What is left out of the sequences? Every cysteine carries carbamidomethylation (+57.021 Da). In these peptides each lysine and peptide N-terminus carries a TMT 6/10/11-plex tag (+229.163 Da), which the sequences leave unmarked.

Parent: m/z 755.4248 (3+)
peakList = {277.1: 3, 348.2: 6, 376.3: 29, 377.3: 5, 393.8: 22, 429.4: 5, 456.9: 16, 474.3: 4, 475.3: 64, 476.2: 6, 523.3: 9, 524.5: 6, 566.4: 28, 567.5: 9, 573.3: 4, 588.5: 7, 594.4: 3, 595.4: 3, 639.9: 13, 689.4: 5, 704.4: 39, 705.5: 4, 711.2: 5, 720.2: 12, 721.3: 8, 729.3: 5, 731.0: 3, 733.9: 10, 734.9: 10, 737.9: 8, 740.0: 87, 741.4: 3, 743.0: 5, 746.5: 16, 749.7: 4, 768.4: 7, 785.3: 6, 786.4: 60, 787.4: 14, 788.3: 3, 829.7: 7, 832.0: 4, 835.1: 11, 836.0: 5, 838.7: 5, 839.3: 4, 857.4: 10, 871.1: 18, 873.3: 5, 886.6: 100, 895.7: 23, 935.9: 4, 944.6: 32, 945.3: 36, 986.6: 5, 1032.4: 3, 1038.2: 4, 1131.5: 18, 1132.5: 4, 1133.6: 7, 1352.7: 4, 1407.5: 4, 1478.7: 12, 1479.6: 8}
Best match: MLVTEDNVFEAPTLVK 0.99
Modified residues: only the fixed ones; Molecular formula: C97[13C]8H172N20[15N]2O30S; Explained intensity: 72%; Bonds covered: 11 of 15; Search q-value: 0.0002; Organism: Mus musculus; Precursor neutral mass: 2263.253 Da; Cleavage: one end was not made by the enzyme; Order not shown by the fragments: M1-L2, T4-N7
Matched peaks: 376.3 = y1, 377.3 = y1+i, 393.8 = y5(2+), 429.4 = y6(2+), 474.3 = b2, 475.3 = y2, 476.2 = y2+i, 566.4 = b8(2+), 573.3 = b3, 588.5 = y3, 639.9 = b9(2+), 689.4 = y4, 704.4 = b10(2+), 740.0 = b11(2+), 768.4 = y5-H2O, 785.3 = b5-H2O, 786.4 = y5, 787.4 = y5+i, 857.4 = y6, 886.6 = b14-H2O(2+), 895.7 = b14(2+), 935.9 = b15-H2O(2+), 945.3 = b15(2+), 986.6 = y7, 1032.4 = b7, 1131.5 = b8, 1132.5 = b8+i, 1133.6 = y8, 1407.5 = b10, 1478.7 = b11, 1479.6 = b11+i

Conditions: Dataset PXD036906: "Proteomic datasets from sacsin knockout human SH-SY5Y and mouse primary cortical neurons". The origin of the sample is Mus musculus. The digest was prepared with trypsin. The fragments were produced by CID. Expect fragment mass errors of up to 0.5 m/z.